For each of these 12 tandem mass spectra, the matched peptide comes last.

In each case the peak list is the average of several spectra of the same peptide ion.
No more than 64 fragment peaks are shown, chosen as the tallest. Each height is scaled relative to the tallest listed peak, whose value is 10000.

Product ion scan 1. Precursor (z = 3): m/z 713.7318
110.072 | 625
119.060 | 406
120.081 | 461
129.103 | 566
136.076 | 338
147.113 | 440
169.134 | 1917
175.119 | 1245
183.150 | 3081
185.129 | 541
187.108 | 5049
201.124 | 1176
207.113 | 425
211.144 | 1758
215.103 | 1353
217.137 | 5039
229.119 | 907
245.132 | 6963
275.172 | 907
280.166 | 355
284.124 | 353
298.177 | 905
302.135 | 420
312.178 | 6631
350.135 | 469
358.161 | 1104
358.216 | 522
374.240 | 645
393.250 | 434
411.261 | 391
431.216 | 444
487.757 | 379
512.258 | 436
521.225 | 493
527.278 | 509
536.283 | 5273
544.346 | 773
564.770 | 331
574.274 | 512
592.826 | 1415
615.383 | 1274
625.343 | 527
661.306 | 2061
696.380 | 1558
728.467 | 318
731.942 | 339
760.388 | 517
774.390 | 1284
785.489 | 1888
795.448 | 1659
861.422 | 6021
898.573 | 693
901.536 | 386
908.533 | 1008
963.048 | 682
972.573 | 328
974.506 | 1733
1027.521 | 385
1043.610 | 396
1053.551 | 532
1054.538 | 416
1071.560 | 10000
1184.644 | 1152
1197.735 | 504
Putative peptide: DVSFDLHKGEILGIAGLVGAK, 0.99
Chemical formula: C97H159N25O29; Share of listed intensity explained: 21%
Peaks accounted for:
ion	m/z
y1	147.11
y3	275.17
y4	374.24
y6	544.35
y7	615.38
y8	728.47
y9	785.49
y9^2	393.25
y10	898.57
y15^2	731.94
y19^2	963.05
b2	215.10
b3	302.14
b10^2	564.77
y1-H2O	129.10
y2-NH3	201.12
b3-H2O	284.12
a2	187.11
int(SFD)	350.14
immonium H	110.07
immonium F	120.08

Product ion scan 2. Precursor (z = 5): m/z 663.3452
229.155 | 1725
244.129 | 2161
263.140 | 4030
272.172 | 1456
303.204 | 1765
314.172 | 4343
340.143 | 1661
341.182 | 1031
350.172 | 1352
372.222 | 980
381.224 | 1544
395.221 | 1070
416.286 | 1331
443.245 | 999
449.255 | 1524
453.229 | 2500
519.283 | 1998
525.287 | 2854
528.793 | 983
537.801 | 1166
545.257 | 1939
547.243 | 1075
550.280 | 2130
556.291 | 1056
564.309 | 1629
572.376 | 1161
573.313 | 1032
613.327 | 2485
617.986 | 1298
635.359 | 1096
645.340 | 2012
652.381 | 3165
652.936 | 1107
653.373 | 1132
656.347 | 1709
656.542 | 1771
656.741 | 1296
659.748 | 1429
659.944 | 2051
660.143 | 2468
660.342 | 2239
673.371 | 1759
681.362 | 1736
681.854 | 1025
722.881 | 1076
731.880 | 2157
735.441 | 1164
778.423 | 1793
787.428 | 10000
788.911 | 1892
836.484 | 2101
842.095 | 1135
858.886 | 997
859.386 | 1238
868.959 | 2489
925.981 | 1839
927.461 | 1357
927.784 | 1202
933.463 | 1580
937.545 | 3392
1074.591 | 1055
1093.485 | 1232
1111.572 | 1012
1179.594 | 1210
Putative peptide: EGRVPLHTLRADIDYNTSEAHTTYGVIGVK, 0.99
Chemical formula: C145H230N42O47; Share of listed intensity explained: 58%
Peaks accounted for:
ion	m/z
y3	303.20
y4	416.29
y6	572.38
y7	735.44
y8	836.48
y9	937.55
y10	1074.59
y10^2	537.80
y11^2	573.31
y13^2	681.36
y14^2	731.88
y15^2	788.91
y23^3	842.10
b6	652.38
b7^2	395.22
b12^2	673.37
b12^3	449.26
b14^2	787.43
b14^3	525.29
b15^2	868.96
b16^2	925.98
b25^3	933.46
y2-NH3	229.16
y10-H2O^2	528.79
y11-H2O^2	564.31
y14-H2O^2	722.88
b6-NH3	635.36
b14-H2O^2	778.42
b21-H2O^2	1179.59
parent-H2O^5	659.75
parent-NH3^5	659.94
b6 isotope	653.37
parent-NH3^5 isotope	660.14
parent-NH3^5 2nd isotope	660.34
y13^2 isotope	681.85

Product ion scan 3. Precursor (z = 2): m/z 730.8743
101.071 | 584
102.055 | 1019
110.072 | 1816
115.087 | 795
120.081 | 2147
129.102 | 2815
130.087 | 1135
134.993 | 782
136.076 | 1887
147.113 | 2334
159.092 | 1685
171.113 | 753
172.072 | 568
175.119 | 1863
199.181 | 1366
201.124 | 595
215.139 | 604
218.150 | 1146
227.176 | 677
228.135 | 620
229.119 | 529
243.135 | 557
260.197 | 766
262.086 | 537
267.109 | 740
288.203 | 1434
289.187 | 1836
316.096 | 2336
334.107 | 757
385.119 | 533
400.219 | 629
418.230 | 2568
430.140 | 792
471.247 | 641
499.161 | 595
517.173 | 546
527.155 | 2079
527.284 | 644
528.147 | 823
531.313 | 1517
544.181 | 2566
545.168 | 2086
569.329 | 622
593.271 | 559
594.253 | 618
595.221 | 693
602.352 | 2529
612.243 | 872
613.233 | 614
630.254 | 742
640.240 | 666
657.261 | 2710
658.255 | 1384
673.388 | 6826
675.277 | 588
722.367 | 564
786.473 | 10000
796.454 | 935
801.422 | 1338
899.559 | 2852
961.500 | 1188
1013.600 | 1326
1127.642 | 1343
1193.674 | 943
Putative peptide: EGM(ox)NNIIAAIEAAK, 0.99
Chemical formula: C61H105N17O22S; Share of listed intensity explained: 65%
Peaks accounted for:
ion	m/z
y1	147.11
y2	218.15
y3	289.19
y4	418.23
y5	531.31
y6	602.35
y7	673.39
y8	786.47
y9	899.56
y10	1013.60
y11	1127.64
b3	334.11
b6	675.28
y1-H2O	129.10
y1-NH3	130.09
y2-NH3	201.12
y4-H2O	400.22
b3-H2O	316.10
b4-H2O	430.14
b5-H2O	544.18
b5-NH3	545.17
b6-H2O	657.26
b6-NH3	658.26
a1	102.06
parent-NH3^2	722.37
int(II-CO)	199.18
int(IE-CO)	215.14
int(II)	227.18
int(NI)	228.14
int(IE)	243.14
int(M(ox)N)	262.09

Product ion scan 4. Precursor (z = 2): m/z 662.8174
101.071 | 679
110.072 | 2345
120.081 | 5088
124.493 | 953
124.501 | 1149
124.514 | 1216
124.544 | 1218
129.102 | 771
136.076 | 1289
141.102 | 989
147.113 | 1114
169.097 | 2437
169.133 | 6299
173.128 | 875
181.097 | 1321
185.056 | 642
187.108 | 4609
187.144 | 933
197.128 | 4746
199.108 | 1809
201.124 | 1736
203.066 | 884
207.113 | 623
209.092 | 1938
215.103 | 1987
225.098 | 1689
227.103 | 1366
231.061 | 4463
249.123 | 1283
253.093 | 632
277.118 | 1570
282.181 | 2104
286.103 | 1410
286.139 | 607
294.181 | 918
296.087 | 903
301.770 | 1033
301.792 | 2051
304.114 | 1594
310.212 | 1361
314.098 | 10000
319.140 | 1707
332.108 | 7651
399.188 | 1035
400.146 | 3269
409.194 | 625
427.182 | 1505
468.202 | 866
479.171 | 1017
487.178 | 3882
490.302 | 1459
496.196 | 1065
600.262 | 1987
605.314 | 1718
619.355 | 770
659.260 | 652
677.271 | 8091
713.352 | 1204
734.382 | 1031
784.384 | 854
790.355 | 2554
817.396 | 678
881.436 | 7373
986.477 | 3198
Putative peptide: DVFEQTPVMMK, 0.90
Chemical formula: C58H93N13O18S2; Share of listed intensity explained: 12%
Peaks accounted for:
ion	m/z
y1	147.11
y3	409.19
y5	605.31
b2	215.10
y1-H2O	129.10
a2	187.11
immonium Q	101.07
immonium F	120.08

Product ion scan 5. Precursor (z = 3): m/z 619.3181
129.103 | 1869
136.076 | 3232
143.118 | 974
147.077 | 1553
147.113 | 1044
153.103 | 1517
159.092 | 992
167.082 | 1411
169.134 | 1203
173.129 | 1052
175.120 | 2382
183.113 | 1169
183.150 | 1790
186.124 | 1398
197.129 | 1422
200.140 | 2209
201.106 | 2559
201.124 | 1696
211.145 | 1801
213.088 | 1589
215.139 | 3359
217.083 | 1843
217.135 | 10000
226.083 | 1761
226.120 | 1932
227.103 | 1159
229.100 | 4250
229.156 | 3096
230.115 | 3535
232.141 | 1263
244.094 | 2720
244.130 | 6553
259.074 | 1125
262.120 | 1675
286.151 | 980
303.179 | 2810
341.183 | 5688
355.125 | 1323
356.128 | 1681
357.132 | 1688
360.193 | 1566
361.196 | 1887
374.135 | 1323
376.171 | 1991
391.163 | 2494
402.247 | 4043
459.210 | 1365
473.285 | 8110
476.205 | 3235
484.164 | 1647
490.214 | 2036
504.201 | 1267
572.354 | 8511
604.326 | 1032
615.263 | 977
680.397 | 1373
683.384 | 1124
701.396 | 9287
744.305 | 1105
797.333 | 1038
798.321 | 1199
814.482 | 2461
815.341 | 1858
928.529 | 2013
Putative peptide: ENEELEALNIEVAVAGR, 0.99
Chemical formula: C78H130N22O30; Share of listed intensity explained: 36%
Peaks accounted for:
ion	m/z
y1	175.12
y2	232.14
y3	303.18
y4	402.25
y5	473.29
y6	572.35
y7	701.40
y8	814.48
y9	928.53
b2	244.09
b5	615.26
b6	744.31
b7	815.34
y3-NH3	286.15
y7-H2O	683.38
b2-H2O	226.08
b3-H2O	355.13
b7-H2O	797.33
b7-NH3	798.32

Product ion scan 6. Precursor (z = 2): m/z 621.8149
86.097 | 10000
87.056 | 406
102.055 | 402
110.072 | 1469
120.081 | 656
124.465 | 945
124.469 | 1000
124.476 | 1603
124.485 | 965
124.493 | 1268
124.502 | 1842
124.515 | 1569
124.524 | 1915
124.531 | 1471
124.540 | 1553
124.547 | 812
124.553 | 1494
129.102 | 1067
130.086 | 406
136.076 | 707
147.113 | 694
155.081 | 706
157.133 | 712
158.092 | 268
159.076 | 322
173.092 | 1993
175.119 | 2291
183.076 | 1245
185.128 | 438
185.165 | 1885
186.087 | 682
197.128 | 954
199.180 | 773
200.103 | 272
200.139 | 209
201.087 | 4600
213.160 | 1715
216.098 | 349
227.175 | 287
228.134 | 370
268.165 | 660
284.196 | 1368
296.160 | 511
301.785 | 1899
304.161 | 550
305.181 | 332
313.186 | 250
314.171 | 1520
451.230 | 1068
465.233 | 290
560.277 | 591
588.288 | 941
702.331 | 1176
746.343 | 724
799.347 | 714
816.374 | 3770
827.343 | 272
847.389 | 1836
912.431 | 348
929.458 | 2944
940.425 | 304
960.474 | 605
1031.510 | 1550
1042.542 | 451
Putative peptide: EAIINNHFER, 0.99
Chemical formula: C54H83N17O17; Share of listed intensity explained: 52%
Peaks accounted for:
ion	m/z
y1	175.12
y2	304.16
y3	451.23
y4	588.29
y5	702.33
y6	816.37
y7	929.46
y7^2	465.23
y8	1042.54
b2	201.09
b3	314.17
y1-NH3	158.09
y6-NH3	799.35
y7-NH3	912.43
b2-H2O	183.08
b3-H2O	296.16
a1	102.06
a2	173.09
int(AI-CO)	157.13
int(AI)	185.13
int(II-CO)	199.18
int(IN-CO)	200.14
int(II)	227.18
int(IN)	228.13
immonium L/I	86.10
immonium N	87.06
immonium H	110.07
immonium F	120.08

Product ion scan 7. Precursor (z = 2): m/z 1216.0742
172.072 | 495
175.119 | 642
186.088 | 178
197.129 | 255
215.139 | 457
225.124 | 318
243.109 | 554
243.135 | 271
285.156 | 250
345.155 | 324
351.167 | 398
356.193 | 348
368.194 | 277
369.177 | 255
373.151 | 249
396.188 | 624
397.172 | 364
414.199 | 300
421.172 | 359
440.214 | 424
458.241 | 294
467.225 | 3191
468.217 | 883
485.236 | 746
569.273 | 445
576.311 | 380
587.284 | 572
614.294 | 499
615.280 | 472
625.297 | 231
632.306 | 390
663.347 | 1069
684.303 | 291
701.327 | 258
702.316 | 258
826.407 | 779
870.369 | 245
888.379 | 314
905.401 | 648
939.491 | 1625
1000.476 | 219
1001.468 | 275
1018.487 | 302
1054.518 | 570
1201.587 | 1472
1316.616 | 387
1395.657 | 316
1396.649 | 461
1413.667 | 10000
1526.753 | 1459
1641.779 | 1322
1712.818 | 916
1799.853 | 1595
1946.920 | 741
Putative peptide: ELGNAFSADIPDFDLYSSNTVR, 0.99
Chemical formula: C107H159N27O38; Share of listed intensity explained: 87%
Peaks accounted for:
ion	m/z
y1	175.12
y5	576.31
y6	663.35
y7	826.41
y8	939.49
y9	1054.52
y10	1201.59
y11	1316.62
y12	1413.67
y13	1526.75
y14	1641.78
y15	1712.82
y16	1799.85
y17	1946.92
b2	243.14
b4	414.20
b5	485.24
b6	632.31
b9	905.40
b10	1018.49
y12-H2O	1395.66
y12-NH3	1396.65
b2-H2O	225.12
b4-H2O	396.19
b4-NH3	397.17
b5-H2O	467.23
b6-H2O	614.29
b6-NH3	615.28
b7-H2O	701.33
b7-NH3	702.32
b9-NH3	888.38
b10-H2O	1000.48
b10-NH3	1001.47
a2	215.14
int(GN)	172.07
int(NA)	186.09
int(GNA)	243.11
int(LGN)	285.16
int(LGNA)	356.19
int(FSAD)	421.17

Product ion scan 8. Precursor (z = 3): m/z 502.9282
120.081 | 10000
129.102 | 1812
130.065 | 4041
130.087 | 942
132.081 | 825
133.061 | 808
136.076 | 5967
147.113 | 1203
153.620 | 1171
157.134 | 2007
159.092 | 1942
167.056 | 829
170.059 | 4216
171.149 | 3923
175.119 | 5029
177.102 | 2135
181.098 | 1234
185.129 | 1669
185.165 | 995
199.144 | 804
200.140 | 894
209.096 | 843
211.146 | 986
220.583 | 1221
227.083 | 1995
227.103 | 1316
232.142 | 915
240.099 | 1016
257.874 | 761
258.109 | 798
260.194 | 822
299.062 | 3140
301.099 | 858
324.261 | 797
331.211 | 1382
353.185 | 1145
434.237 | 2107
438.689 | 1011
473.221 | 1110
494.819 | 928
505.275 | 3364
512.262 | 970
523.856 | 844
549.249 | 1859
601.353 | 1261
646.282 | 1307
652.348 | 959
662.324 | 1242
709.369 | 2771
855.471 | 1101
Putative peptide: EQLAGWLGFASATR, 0.90
Chemical formula: C68H103N19O20; Share of listed intensity explained: 32%
Peaks accounted for:
ion	m/z
y1	175.12
y4	434.24
y5	505.28
y6	652.35
y7	709.37
b2	258.11
b2-H2O	240.10
b3-H2O	353.19
immonium F	120.08
immonium W	159.09

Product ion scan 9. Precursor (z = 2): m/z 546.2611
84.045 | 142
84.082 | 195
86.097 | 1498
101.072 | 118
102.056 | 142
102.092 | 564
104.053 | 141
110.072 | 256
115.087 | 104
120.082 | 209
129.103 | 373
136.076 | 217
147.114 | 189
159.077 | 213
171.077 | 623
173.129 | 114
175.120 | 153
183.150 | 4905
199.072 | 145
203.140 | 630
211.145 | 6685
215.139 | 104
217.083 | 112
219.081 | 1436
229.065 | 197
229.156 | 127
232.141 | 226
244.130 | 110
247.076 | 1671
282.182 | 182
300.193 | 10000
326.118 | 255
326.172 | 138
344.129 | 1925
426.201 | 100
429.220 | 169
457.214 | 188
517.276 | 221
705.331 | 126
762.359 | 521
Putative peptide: ESIGGMGLDGR, 0.90
Chemical formula: C43H74N14O17S; Share of listed intensity explained: 10%
Peaks accounted for:
ion	m/z
y1	175.12
y2	232.14
y5	517.28
y7	705.33
y8	762.36
b2	217.08
y9-H2O^2	429.22
b2-H2O	199.07
b5-H2O	426.20
a1	102.06
immonium E-H2O	84.05
immonium L/I	86.10
immonium M	104.05

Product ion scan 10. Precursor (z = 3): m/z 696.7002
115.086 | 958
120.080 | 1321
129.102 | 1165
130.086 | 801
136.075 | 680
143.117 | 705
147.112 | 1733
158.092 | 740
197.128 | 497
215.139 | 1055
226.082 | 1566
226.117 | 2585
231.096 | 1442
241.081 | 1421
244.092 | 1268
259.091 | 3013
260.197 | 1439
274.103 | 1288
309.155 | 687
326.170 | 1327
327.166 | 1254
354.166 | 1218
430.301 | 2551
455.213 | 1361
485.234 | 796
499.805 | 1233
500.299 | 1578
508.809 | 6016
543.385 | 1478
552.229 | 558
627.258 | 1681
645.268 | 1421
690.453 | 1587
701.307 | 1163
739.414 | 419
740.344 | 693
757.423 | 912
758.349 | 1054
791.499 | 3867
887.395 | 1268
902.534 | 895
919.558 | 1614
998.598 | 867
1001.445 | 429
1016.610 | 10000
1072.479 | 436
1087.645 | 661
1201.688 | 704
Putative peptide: EEITDGLENAPQTFIGLLK, 0.99
Chemical formula: C93H150N22O32; Share of listed intensity explained: 89%
Peaks accounted for:
ion	m/z
y1	147.11
y2	260.20
y4	430.30
y5	543.39
y6	690.45
y7	791.50
y8	919.56
y9	1016.61
y9^2	508.81
y10	1087.65
y11	1201.69
b2	259.09
b6	645.27
b7	758.35
b8	887.40
b9	1001.45
b10	1072.48
y1-H2O	129.10
y1-NH3	130.09
y8-NH3	902.53
y9-H2O	998.60
y9-H2O^2	499.81
y9-NH3^2	500.30
b2-H2O	241.08
b3-H2O	354.17
b4-H2O	455.21
b6-H2O	627.26
b7-H2O	740.34
a2	231.10
int(IT-H2O)	197.13
int(IT)	215.14
int(EN-H2O)	226.08
int(PQ)	226.12
int(EN)	244.09
int(TDG)	274.10
int(PQT-H2O)	309.16
int(PQT)	327.17
immonium F	120.08

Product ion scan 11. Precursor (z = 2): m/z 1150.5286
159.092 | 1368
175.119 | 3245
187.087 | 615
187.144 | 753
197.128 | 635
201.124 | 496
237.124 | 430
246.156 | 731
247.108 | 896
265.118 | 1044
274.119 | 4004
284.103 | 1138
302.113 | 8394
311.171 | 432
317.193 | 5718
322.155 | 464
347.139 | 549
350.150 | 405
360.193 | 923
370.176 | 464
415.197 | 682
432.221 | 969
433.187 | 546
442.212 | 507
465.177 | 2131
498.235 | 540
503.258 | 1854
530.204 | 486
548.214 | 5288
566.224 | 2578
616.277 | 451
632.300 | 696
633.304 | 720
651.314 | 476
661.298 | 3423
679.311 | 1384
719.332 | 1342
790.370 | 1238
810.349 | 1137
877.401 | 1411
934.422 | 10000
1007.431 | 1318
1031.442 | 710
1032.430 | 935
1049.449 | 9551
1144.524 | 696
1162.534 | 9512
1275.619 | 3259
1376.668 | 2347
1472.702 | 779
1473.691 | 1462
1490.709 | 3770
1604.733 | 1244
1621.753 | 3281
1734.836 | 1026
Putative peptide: DWYTLMNTIIN(deam)GSASEADAAR, 0.99
Chemical formula: C98H150N26O36S; Share of listed intensity explained: 93%
Peaks accounted for:
ion	m/z
y1	175.12
y2	246.16
y3	317.19
y4	432.22
y5	503.26
y6	632.30
y7	719.33
y8	790.37
y9	877.40
y10	934.42
y11	1049.45
y12	1162.53
y13	1275.62
y14	1376.67
y15	1490.71
y16	1621.75
y17	1734.84
b2	302.11
b3	465.18
b4	566.22
b5	679.31
b6	810.35
y4-NH3	415.20
y11-H2O	1031.44
y11-NH3	1032.43
y12-H2O	1144.52
y15-H2O	1472.70
y15-NH3	1473.69
y16-NH3	1604.73
b2-H2O	284.10
b4-H2O	548.21
b5-H2O	661.30
b8-H2O	1007.43
a2	274.12
a5	651.31
int(YT-CO)	237.12
int(YT-H2O)	247.11
int(YT)	265.12
int(WY-CO)	322.16
int(MNT)	347.14
int(WY)	350.15
immonium W	159.09

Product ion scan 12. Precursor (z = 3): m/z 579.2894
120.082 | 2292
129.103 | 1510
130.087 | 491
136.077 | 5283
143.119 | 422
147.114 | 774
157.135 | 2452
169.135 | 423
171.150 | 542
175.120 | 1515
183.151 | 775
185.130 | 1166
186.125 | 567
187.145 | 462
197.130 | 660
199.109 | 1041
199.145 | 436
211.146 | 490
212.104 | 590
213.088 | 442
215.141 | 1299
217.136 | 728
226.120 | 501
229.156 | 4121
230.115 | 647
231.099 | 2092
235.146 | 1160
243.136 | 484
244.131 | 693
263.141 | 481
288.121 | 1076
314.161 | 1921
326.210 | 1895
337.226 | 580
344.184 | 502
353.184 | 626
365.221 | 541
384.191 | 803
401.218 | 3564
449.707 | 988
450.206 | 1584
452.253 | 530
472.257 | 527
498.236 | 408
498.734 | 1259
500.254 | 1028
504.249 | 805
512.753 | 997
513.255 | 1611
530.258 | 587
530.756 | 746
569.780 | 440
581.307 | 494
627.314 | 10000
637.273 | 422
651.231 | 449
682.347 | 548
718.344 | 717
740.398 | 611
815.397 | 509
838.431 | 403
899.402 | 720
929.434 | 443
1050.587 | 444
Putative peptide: ELAGFLDSYIPEPER, 0.99
Chemical formula: C79H118N18O26; Share of listed intensity explained: 46%
Peaks accounted for:
ion	m/z
y1	175.12
y3	401.22
y4	530.26
y5	627.31
y6	740.40
b2	243.14
y3-NH3	384.19
b4-H2O	353.18
b5-H2O	500.25
b8-H2O	815.40
a2	215.14
int(LA-CO)	157.14
int(IP-CO)	183.15
int(LA)	185.13
int(IP)	211.15
immonium F	120.08
immonium Y	136.08

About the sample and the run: The sample was prepared from Escherichia coli. Fragmentation: HCD.